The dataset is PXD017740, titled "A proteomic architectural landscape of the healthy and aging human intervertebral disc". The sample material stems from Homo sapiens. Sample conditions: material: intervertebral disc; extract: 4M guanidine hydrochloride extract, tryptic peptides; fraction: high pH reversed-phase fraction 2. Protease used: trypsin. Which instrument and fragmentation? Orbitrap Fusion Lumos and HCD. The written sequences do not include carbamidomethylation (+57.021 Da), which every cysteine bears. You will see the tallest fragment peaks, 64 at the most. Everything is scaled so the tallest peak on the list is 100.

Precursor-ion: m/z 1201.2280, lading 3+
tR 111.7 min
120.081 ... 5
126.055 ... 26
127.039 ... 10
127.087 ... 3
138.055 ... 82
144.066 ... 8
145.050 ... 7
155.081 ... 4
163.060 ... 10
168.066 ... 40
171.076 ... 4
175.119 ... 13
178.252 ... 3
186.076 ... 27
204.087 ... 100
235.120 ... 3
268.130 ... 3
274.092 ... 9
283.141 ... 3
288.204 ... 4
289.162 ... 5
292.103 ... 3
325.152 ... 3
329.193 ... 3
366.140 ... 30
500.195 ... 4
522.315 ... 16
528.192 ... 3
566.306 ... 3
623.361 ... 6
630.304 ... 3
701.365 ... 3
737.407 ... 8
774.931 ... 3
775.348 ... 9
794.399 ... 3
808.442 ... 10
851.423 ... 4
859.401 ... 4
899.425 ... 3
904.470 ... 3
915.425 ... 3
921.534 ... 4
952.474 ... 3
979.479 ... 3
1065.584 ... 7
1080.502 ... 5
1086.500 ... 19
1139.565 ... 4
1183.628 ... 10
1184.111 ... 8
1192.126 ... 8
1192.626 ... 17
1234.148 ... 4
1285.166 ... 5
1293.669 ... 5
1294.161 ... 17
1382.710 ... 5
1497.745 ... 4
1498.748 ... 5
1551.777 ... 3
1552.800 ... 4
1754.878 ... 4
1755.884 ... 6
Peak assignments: 120.08 immonium F | 138.06 oxonium HexNAc fragment | 144.07 oxonium HexNAc fragment | 168.07 oxonium HexNAc-2H2O | 175.12 y1 | 186.08 oxonium HexNAc-H2O | 204.09 oxonium HexNAc | 235.12 PH internal | 288.20 y2 | 366.14 oxonium HexHexNAc | 522.32 y4 | 528.19 oxonium Hex2HexNAc | 623.36 y5 | 701.37 b7-H2O | 737.41 y6 | 808.44 y7 | 921.53 y8 | 1065.58 y10 | 1192.13 Y0²⁺ | 1192.63 Y0²⁺ 13C | 1293.67 Y1²⁺ | 1551.78 y15
Best match: LGLSFNSISAVDNGSLANTPHLR plus an N-glycan near 1216 Da; its composition is open, taking the precursor as the M+2 isotope peak
Assignment confidence: highly likely, 90%
Measured neutral mass: 3600.662 Da